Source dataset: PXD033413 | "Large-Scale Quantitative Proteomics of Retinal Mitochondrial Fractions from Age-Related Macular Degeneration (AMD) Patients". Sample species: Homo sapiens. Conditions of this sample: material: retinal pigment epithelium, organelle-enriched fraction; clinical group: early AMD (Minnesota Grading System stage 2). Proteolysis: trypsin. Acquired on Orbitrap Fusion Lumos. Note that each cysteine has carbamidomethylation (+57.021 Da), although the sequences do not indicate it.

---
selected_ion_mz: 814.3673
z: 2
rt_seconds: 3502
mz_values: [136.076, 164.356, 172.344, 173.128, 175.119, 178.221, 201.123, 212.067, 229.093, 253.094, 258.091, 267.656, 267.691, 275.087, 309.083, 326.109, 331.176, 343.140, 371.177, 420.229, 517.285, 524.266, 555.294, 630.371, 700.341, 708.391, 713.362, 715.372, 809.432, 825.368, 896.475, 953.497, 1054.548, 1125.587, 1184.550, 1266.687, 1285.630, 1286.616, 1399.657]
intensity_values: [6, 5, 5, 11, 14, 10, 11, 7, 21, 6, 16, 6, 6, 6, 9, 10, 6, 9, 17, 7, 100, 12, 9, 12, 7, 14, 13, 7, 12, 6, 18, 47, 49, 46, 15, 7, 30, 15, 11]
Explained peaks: [(175.119, "y1"), (524.266, "y4"), (708.391, "y6"), (809.432, "y7"), (896.475, "y8"), (953.497, "y9"), (1054.548, "y10"), (1125.587, "y11"), (1285.630, "y12"), (1399.657, "y13"), (700.341, "y13^2+"), (229.093, "b2"), (343.140, "b3"), (212.067, "b2-17"), (326.109, "b3-17")]
Ranked matches: {"NNNCATGSTALFMAR": 0.99}
Modified residues: only the fixed ones; Formula: C65H106N22O23S2; Backbone bonds with an ion: 10 of 14; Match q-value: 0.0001; Protein match: Sterol carrier protein 2 (SCP2, P22307); Protein positions: 91-105; Peptide ends: one end was not made by the enzyme; Order not fixed by the main ion series: A10-L11, F12-A14